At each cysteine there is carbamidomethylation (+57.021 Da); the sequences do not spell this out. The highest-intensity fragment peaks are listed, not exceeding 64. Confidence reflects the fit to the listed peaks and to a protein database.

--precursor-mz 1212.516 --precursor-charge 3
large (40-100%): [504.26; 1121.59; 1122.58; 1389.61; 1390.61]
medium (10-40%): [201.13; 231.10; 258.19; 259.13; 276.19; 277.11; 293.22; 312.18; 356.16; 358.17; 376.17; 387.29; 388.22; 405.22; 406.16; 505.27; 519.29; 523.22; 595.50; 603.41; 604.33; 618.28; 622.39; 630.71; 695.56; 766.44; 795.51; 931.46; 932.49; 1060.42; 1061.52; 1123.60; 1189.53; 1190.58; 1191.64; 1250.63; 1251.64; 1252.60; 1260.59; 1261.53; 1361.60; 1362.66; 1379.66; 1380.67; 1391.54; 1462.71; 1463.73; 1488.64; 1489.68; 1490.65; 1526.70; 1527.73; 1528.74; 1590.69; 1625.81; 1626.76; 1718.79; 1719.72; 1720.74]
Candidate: EEEREEEEEAEVTEYEVM[Oxidation]EEPEEYVVEEK
Reliability: 0.90
Other possibilities: nothing close
Modified residues: oxidation on M18
Calculated monoisotopic mass: 3634.5040 Da
Matched intensity: 65%
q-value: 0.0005
Organism: Homo sapiens
Residues the ladder does not order: E3-E7, Y15-E16, P21-E23, E28-K29
What each peak is: a2 231.10; y2-H2O 258.19; b2 259.13; y2 276.19; y3-H2O 387.29; y3 405.22; y4 504.26; b9^2 595.50; y5 603.41; b10^2 630.71; b11^2 695.56; y6 766.44; b13^2 795.51; b7 931.46; b7 iso1 932.49; b8 1060.42; b8 iso1 1061.52; y9 1121.59; y9 iso1 1122.58; b9 1189.53; b9 iso1 1190.58; y10 1250.63; b10 1260.59; b10 iso1 1261.53; a11 or y11-H2O 1361.60; y11 1379.66; y11 iso1 1380.67; b11 1389.61; b11 iso1 1390.61; b12 1488.64; b12 iso1 1489.68; y12 1526.70; y13 1625.81; y13 iso1 1626.76; b14 1718.79

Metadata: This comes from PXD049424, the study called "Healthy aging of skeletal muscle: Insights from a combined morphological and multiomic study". Sample from Homo sapiens. Sample conditions: material: skeletal muscle biopsy; clinical group: healthy (no neuromuscular disorder); extract: whole tissue protein lysate, tryptic digest. Digestion: trypsin. Fragmentation: HCD; instrument: Orbitrap Fusion Lumos. Fragment m/z values are accurate only to about 0.5.